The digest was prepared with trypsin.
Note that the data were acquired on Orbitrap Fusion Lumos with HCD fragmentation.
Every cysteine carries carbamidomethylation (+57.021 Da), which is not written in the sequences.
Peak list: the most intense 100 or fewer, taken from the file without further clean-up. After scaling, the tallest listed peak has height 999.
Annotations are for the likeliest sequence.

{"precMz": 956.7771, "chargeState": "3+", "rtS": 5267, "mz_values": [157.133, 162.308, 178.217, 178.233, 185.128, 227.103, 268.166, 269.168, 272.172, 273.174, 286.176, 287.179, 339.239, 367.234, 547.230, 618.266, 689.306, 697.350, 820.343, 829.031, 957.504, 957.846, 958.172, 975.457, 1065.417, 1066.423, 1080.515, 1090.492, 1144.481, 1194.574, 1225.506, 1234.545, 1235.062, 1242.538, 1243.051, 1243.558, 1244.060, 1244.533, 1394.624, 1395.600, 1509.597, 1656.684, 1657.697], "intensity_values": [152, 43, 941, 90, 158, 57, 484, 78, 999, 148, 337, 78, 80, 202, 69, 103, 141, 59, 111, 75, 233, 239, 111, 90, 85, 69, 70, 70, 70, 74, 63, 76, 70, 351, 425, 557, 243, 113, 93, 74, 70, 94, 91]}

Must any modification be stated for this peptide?
Yes, record a diglycine remnant of ubiquitin on K15.

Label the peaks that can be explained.
272.172 -> y2 | 547.230 -> y4 | 618.266 -> y5 | 689.306 -> y6 | 820.343 -> y7 | 1065.417 -> y9 | 1394.624 -> y11 | 1509.597 -> y12 | 1656.684 -> y13 | 1242.538 -> y20^2 | 185.128 -> b2 | 286.176 -> b3 | 1090.492 -> b18^2 | 268.166 -> b3-H2O | 367.234 -> b4-H2O | 157.133 -> a2 | 227.103 -> internal-PE | 697.350 -> internal-PELTQQ | 269.168 -> b3-H2O iso1 | 273.174 -> y2 iso1 | 287.179 -> b3 iso1 | 1066.423 -> y9 iso1 | 1657.697 -> y13 iso1

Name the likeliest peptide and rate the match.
{"ALTVPELTQQMFDSK(+114.04)NMMAACDPR": 0.99}

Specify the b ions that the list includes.
b2, b3 and b18.

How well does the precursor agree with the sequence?
Expected m/z 956.7764; deviation +0.7 ppm.

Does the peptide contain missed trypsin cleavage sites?
Zero.